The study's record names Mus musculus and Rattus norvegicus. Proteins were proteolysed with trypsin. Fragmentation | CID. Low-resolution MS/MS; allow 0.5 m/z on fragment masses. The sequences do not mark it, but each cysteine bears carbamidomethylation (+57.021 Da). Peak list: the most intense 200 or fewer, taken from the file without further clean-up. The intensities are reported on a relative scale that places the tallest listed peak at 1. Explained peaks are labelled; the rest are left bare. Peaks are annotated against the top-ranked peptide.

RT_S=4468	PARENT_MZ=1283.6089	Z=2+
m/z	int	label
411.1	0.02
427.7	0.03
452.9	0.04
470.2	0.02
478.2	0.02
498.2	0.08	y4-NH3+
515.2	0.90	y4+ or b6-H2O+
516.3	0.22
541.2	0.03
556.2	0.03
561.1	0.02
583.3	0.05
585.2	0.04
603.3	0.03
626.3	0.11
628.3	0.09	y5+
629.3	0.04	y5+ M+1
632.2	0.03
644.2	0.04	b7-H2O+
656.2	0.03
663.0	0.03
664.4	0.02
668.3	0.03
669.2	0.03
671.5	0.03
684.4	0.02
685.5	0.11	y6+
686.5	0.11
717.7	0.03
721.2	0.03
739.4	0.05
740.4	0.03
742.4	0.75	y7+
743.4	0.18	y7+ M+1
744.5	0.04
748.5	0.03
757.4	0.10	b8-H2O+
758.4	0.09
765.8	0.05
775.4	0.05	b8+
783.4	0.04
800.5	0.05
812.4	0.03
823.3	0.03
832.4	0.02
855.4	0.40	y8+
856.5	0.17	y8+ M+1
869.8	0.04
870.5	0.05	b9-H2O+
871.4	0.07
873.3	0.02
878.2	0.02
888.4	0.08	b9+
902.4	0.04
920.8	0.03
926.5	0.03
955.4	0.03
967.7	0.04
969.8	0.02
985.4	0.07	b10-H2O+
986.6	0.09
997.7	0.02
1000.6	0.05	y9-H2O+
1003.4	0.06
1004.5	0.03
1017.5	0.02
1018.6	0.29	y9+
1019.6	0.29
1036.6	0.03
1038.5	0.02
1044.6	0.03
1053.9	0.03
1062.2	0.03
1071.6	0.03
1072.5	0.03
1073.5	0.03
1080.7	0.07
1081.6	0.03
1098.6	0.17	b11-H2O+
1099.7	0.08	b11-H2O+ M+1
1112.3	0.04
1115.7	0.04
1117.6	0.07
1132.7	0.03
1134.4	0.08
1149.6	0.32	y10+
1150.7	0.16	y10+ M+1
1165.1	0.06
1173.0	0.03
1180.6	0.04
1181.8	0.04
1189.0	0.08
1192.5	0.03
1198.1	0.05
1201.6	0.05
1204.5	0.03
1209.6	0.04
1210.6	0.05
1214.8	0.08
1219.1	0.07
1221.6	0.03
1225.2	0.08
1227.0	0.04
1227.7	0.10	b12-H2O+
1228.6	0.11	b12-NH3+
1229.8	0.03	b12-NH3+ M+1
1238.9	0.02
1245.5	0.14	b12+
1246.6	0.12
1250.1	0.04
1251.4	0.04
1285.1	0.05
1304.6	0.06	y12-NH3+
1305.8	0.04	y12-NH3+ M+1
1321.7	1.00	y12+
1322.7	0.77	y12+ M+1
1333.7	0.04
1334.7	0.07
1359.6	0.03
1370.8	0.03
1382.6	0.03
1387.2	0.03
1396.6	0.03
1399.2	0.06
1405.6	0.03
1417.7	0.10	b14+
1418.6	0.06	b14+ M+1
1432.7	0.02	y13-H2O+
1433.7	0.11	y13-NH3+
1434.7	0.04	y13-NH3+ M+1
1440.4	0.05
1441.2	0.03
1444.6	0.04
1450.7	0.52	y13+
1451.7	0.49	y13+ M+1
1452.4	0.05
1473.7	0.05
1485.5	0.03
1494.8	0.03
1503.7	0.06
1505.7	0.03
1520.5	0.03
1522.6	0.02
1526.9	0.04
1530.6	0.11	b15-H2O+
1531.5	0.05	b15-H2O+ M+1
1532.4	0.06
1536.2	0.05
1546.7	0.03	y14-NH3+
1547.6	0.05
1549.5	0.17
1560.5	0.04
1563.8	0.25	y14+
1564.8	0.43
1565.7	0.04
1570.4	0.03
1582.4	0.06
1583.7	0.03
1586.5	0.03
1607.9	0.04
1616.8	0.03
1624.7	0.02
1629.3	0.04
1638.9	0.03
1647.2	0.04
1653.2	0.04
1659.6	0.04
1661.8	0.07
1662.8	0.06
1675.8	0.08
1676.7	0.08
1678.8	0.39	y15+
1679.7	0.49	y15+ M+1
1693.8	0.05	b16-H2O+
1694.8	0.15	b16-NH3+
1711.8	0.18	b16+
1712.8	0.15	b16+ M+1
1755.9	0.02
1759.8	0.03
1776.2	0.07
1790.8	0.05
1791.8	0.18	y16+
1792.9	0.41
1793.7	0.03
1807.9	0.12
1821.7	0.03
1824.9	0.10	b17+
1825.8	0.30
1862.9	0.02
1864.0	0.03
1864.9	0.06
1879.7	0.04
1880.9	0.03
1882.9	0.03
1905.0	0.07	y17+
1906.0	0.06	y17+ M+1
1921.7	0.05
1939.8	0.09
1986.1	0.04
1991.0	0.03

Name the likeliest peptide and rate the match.
TASGESEILDLEGDMYLGGLPENR, 99%

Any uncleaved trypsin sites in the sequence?
Missed sites: 0.